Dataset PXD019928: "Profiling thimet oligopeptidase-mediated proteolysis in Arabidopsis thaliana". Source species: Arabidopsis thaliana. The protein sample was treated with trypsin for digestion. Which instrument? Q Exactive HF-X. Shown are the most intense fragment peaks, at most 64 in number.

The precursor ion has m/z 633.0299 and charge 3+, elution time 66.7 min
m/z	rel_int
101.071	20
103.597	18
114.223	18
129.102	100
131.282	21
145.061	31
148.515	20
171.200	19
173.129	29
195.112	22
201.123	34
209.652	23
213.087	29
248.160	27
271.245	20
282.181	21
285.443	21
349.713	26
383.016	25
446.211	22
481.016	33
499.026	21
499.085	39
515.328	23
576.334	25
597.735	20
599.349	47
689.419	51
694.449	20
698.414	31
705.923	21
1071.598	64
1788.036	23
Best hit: VTVKGNVQPDAVLQTVTK [high, 90%]
Modified residues: none
Formula: C83H145N23O27
Mass error: -0.1 ppm
Share of listed intensity explained: 49%
Bond coverage: 7 of 17
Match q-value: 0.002
Observed mass: 1896.068 Da
Order not shown by the fragments: V1-T2, V3-N6, P9-V12, Q14-V16, T17-K18
Peak annotations: y2+ at 248.160; y5+ at 576.334; y6+ at 689.419; y10+ at 1071.598; b2+ at 201.123; b6+ at 599.349; b7+ at 698.414; b7++ at 349.713; y1-H2O+ at 129.102; b3-H2O+ at 282.181; a2+ at 173.129; Imm-Q at 101.071